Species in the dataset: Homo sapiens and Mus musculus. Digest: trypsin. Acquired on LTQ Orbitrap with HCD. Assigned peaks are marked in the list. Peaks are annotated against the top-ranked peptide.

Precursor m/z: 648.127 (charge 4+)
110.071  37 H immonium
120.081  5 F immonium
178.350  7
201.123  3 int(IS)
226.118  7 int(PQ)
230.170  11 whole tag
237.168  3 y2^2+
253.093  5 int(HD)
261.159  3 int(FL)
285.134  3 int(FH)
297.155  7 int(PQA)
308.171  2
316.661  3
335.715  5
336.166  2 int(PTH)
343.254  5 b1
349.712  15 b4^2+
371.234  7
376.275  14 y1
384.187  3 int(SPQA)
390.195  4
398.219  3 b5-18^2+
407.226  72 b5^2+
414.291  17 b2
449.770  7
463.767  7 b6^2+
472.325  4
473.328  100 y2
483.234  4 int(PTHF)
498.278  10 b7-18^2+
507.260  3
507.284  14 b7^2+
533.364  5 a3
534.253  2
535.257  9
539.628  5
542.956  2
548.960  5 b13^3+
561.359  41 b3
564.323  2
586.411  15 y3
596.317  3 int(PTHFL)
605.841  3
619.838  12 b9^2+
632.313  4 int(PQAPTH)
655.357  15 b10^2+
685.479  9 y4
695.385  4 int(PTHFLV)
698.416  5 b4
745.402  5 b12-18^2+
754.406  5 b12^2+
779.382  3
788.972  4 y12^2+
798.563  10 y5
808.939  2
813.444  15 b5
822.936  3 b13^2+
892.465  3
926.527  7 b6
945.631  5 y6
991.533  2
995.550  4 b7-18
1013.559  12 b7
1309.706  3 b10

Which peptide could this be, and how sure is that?
[+229.1629]-LAFHDISPQAPTHFLVIPK[+229.1629]
Probability: 0.99

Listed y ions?
y1, y2, y3, y4, y5, y6 and y12.

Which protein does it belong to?
Adenosine 5'-monophosphoramidase HINT1 (HINT1, P49773, Homo sapiens), residues 39 to 57 (other genes whose proteins hold it: 1).

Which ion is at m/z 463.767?
The peak at m/z 463.767 is the ion b6^2+, which here means the first 6 residues (LAFHDI), charge 2+.